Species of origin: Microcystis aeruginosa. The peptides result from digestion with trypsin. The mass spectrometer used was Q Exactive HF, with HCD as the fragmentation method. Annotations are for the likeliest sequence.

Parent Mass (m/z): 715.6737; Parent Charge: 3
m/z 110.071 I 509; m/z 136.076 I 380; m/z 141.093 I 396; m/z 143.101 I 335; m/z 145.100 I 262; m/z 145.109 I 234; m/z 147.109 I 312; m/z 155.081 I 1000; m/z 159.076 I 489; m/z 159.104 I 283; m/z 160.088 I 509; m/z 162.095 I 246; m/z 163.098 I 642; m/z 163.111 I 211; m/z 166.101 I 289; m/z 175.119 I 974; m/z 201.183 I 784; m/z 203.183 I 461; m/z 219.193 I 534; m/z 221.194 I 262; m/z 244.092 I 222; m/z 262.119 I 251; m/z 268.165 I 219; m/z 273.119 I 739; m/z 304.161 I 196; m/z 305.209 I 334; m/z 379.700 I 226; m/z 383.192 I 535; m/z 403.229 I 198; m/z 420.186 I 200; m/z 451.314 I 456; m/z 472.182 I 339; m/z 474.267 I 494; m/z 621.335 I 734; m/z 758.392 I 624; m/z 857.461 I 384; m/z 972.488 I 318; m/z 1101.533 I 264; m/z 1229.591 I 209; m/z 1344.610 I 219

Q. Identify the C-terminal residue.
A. Arginine (R).

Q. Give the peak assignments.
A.
H immonium	110.071
int. PG	155.081
b2	159.076
y1	175.119
int. DQ	244.092
int. NF	262.119
int. PGI	268.165
b3	273.119
y2	304.161
y6²⁺	379.700
int. PGID	383.192
y3	403.229
b4	420.186
y4	474.267
y5	621.335
y6	758.392
y7	857.461
y8	972.488
y9	1101.533
y10	1229.591
y11	1344.610

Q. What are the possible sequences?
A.
1. TGNFNPGIDQEDVHFAVER, probability 0.99

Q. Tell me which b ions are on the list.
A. b2, b3 and b4.

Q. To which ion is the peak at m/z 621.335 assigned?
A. Ion y5 is the peak at m/z 621.335: the last 5 residues (FAVER), charge 1+.